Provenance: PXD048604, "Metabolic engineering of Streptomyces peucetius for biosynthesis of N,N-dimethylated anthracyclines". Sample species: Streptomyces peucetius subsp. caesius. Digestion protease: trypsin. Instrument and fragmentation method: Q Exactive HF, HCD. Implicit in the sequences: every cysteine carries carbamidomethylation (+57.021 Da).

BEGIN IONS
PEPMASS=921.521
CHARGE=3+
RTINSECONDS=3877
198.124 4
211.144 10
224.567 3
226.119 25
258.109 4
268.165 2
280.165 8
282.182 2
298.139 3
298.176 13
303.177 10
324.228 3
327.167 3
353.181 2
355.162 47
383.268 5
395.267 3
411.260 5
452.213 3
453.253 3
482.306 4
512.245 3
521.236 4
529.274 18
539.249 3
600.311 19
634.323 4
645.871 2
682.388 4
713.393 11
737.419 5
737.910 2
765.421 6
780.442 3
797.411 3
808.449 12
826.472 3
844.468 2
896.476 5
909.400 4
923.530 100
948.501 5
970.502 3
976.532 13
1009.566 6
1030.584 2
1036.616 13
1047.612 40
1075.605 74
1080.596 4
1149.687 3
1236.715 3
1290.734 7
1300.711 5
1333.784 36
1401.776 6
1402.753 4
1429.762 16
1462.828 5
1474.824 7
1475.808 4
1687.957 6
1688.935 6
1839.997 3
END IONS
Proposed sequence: RPWPTVAPAVPQEPSLLPLIAPEQR
Confidence: confident
Mods: none
Matched intensity: 83%
Marked peaks:
int(PQ-CO) 198.12
int(LP) 211.14
int(PQ) 226.12
int(QE) 258.11
int(VAP) 268.17
int(PTV-H2O) 280.17
int(IAP) 282.18
int(APE) 298.14
int(PTV) 298.18
y2 303.18
int(LLP) 324.23
int(PQE) 355.16
int(PLIA) 395.27
int(PSLL) 411.26
int(PQEP) 452.21
b8(2+) 453.25
y4-NH3 512.25
y4 529.27
int(PQEPS) 539.25
y5 600.31
y6 713.39
b6 737.42
b7 808.45
y7 826.47
y15(2+) 844.47
y8 923.53
b9 976.53
y9 1036.62
a10 1047.61
b10 1075.61
y10 1149.69
y11 1236.72
b12 1300.71
y12 1333.78
b13 1429.76
y13 1462.83
y15 1687.96
b17 1840.00